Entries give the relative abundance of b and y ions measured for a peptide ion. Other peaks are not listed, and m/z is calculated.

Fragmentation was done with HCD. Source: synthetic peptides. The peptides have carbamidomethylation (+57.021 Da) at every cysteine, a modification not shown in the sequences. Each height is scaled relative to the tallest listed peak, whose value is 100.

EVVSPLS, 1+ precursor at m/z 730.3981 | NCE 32
219.134 10 y2+
229.118 28 b2+
316.187 100 y3+
328.187 8 b3+
403.219 32 y4+
415.219 9 b4+
512.271 4 b5+

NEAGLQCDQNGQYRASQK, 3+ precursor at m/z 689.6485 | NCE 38
147.113 18 y1+
244.093 100 b2+
275.171 7 y2+
315.130 33 b3+
362.203 15 y3+
372.151 17 b4+
376.706 2 y6++
433.241 10 y4+
469.246 4 y8++
485.235 4 b5+
526.268 5 y9++
589.342 19 y5+
590.297 13 y10++
647.810 10 y11++
727.826 34 y12++
752.405 27 y6+
791.855 14 y13++
848.397 5 y14++
876.908 14 y15++
880.464 9 y7+
912.426 14 y16++
937.485 39 y8+
1051.528 34 y9+
1179.587 26 y10+
1294.613 20 y11+
1454.644 20 y12+
1582.703 1 y13+

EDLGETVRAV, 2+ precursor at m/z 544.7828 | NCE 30
118.086 3 y1+
189.123 5 y2+
245.077 45 b2+
345.224 20 y3+
358.161 4 b3+
415.182 2 b4+
422.748 6 y8++
444.293 21 y4+
545.341 92 y5+
674.383 30 y6+
731.405 100 y7+
844.489 24 y8+
900.442 1 b8+
959.516 4 y9+

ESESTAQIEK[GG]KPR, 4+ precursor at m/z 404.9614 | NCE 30
175.119 11 y1+
217.082 19 b2+
272.172 66 y2+
295.515 2 y6+++
321.706 30 y4++
346.124 5 b3+
361.880 3 y8+++
386.227 27 y5++
395.563 3 y9+++
400.267 31 y3+
433.157 2 b4+
442.769 100 y6++
506.799 35 y7++
534.204 4 b5+
542.317 60 y8++
592.841 13 y9++
642.405 43 y4+
771.447 50 y5+
884.531 19 y6+